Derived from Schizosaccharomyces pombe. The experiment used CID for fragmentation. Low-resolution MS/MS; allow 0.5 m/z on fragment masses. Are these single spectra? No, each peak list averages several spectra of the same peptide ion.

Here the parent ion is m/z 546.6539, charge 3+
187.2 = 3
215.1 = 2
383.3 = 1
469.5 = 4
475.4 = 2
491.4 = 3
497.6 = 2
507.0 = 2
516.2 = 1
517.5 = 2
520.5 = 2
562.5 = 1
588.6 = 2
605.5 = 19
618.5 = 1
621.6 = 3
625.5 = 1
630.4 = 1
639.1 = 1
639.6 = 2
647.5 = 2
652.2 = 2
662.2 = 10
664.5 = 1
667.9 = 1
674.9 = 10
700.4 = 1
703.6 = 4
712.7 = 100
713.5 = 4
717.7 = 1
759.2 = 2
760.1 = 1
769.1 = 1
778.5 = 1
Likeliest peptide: TLTILDYSTIIRTK
Chance of being right: 99%
Mods: none
Monoisotopic mass: 1636.9400 Da
Bond coverage: 4 of 13
Protein match: Serine/threonine-protein kinase tor2 (tor2, Q9Y7K2)
Location: 609-622
Species: Schizosaccharomyces pombe
Residues whose order the peaks leave open: T1-L2, L5-D6, Y7-K14
Fragment matches:
| m/z | ion |
|---|---|
| 187.2 | a2 |
| 215.1 | b2 |
| 491.4 | y8++ |
| 605.5 | y10++ |
| 662.2 | y11++ |
| 703.6 | y12-H2O++ |
| 712.7 | y12++ |